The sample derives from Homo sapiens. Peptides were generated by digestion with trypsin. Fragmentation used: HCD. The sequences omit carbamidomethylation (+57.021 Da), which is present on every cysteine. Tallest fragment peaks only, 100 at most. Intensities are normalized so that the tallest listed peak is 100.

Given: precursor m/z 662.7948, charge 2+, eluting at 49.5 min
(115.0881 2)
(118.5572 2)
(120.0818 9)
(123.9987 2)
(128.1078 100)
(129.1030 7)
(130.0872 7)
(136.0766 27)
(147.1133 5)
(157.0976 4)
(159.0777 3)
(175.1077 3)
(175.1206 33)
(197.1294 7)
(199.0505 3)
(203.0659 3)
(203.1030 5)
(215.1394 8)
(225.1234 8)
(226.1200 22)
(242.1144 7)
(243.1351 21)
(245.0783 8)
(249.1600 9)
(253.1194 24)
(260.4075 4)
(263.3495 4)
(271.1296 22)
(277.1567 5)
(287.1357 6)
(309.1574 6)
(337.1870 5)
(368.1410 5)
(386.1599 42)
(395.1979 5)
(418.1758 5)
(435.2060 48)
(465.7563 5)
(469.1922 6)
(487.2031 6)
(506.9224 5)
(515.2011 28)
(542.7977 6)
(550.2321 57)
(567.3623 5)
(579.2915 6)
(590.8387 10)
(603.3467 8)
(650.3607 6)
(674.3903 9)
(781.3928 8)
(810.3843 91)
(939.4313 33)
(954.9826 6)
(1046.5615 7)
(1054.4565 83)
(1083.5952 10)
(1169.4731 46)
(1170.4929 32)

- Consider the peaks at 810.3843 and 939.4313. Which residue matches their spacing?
  Difference 129.0470, in line with glutamate (E) (residue mass 129.0426).

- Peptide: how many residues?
  10 residues long.

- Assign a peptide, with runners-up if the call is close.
  - (ac)-LDDEFLDMER [99%]

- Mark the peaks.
  175.1206 -> y1, 435.2060 -> y3, 550.2321 -> y4, 810.3843 -> y6, 939.4313 -> y7, 1054.4565 -> y8, 1169.4731 -> y9, 271.1296 -> b2, 386.1599 -> b3, 515.2011 -> b4, 287.1357 -> y2-NH3, 418.1758 -> y3-NH3, 253.1194 -> b2-H2O, 368.1410 -> b3-H2O, 128.1078 -> a1, 243.1351 -> a2, 487.2031 -> a4, 245.0783 -> internal DE, 120.0818 -> immonium F